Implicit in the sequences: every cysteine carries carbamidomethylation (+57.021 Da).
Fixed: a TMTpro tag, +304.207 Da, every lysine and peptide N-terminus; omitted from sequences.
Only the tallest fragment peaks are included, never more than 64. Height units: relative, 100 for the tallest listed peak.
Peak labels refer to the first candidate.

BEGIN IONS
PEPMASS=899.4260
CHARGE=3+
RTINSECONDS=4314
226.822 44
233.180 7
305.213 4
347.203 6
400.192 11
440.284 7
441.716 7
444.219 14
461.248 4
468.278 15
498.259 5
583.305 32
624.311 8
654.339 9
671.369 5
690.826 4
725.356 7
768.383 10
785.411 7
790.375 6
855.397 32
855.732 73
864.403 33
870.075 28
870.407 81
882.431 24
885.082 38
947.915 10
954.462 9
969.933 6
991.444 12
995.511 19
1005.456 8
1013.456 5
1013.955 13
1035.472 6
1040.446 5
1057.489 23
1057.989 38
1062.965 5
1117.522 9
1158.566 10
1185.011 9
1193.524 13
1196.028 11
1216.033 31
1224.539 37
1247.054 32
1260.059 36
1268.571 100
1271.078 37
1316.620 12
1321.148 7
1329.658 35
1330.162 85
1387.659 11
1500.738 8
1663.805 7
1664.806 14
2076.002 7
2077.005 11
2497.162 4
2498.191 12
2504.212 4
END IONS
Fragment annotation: no assignments
Putative peptide: no peptide assigned
Measured neutral mass: 2695.256 Da

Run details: Peptides were produced with trypsin as the protease. Recorded on Orbitrap Fusion Lumos.